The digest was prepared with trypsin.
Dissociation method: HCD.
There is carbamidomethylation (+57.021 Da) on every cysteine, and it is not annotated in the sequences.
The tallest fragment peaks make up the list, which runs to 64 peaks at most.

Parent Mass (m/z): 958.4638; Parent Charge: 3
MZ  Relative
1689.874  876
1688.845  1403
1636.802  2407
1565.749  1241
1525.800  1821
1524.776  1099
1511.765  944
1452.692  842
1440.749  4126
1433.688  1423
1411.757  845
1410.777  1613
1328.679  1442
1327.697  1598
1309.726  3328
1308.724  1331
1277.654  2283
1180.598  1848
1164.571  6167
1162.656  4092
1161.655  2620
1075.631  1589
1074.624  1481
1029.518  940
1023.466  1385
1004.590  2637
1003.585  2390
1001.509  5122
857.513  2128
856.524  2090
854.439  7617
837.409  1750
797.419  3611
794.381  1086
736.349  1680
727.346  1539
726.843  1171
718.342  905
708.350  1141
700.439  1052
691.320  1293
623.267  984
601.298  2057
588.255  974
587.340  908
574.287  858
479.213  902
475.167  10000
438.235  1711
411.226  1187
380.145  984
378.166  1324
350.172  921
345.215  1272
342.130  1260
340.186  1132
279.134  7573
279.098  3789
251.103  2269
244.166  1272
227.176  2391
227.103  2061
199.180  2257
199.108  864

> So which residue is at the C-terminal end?
K = lysine.

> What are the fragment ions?
y3 +YQK 438.235; y4 +Y 601.298; y6 +PV 797.419; y7 +G 854.439; y8 +F 1001.509; y9 +Y 1164.571; y10 +I 1277.654; y12 +AY 1511.765; b2 +DY 279.098; b3 +V 378.166; b4 +T 479.213; b6 +SG 623.267; b7 +I 736.349; b10 +TGE 1023.466; b14 1433.688; b7-H2O 718.342; a2 251.103; a3 350.172; internal-EPL 340.186; internal-PLEA 411.226; internal-PLEAY 574.287

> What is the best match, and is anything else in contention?
1. DYVTSGITGEPLEAYIYFGPVYYQK 99%